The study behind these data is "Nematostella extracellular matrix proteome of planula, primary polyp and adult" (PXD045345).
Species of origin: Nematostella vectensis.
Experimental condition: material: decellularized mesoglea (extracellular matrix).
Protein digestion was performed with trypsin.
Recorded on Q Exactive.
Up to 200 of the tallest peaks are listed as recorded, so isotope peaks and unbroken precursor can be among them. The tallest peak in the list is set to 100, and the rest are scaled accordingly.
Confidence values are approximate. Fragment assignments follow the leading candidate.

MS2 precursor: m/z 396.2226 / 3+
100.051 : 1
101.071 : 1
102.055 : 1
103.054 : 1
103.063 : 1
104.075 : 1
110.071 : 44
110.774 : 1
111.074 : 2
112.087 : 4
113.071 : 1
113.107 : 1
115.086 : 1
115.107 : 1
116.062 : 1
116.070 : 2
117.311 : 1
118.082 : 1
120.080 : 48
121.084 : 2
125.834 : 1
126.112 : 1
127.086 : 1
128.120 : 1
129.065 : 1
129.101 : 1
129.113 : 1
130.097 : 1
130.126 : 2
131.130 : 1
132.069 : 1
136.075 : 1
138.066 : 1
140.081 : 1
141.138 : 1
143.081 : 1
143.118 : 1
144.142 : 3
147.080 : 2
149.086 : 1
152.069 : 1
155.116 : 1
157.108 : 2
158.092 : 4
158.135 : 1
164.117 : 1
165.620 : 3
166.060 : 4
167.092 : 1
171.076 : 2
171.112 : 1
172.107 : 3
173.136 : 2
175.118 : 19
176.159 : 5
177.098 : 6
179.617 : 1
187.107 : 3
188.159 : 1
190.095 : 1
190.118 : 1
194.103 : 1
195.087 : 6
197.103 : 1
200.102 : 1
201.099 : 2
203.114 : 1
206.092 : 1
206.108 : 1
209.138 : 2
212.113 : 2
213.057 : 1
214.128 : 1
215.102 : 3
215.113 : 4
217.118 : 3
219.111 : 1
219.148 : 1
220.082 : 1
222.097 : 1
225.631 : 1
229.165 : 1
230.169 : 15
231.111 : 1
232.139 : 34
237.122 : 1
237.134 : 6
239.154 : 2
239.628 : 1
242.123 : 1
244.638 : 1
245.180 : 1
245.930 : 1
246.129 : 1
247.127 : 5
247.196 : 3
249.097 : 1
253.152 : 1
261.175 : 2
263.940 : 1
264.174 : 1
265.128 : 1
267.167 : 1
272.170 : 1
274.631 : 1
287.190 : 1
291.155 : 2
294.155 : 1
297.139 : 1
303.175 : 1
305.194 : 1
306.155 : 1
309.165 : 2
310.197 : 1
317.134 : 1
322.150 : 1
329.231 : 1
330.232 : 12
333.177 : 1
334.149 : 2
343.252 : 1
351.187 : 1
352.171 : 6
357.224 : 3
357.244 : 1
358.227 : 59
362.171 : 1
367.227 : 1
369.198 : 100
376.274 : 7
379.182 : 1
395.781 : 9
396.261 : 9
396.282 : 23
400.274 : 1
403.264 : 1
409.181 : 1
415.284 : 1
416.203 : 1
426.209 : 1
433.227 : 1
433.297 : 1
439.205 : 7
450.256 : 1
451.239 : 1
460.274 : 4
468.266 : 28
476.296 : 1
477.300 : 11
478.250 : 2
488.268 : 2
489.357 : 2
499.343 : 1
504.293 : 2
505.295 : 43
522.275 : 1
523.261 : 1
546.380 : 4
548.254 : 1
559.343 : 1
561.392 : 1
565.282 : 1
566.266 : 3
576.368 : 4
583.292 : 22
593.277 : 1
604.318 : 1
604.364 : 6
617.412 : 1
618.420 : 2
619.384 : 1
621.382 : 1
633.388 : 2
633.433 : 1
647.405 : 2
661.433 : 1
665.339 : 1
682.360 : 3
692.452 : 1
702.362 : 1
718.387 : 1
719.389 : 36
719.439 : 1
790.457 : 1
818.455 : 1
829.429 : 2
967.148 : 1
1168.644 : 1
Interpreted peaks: 175.118 [y1]; 232.139 [y2]; 369.198 [y3]; 468.266 [y4]; 583.292 [y5]; 682.360 [y6]; 829.429 [y7]; 358.227 [b1]; 505.295 [b2]; 604.364 [b3]; 719.389 [b4]; 818.455 [b5]; 157.108 [y1-H2O]; 158.092 [y1-NH3]; 214.128 [y2-H2O]; 215.113 [y2-NH3]; 351.187 [y3-H2O]; 352.171 [y3-NH3]; 450.256 [y4-H2O]; 451.239 [y4-NH3]; 565.282 [y5-H2O]; 566.266 [y5-NH3]; 665.339 [y6-NH3]; 488.268 [b2-NH3]; 702.362 [b4-NH3]; 330.232 [a1]; 477.300 [a2]; 576.368 [a3]; 790.457 [a5]; 167.092 [int(HG-CO)]; 187.107 [int(VD-CO)]; 195.087 [int(HG)]; 209.138 [int(VH-CO)]; 215.102 [int(VD)]; 237.134 [int(VH)]; 294.155 [int(VHG)]; 362.171 [int(FVD)]; 409.181 [int(DVHG)]; 101.071 [imm(Q)]; 110.071 [imm(H)]; 112.087 [imm(R-NH3)]; 120.080 [imm(F)]; 129.113 [imm(R)]; 230.169 [tag ion]; 111.074 [imm(H) iso1]; 121.084 [imm(F) iso1]
Interpretation: (+229.16)-QFVDVHGR
Match probability: 99%
Elemental formula: C50[13C]4H84N15[15N]O14
Mass error: +0.2 ppm
Share of listed intensity explained: 73%
Bond coverage: 7 of 7
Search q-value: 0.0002
Neutral mass: 1185.646 Da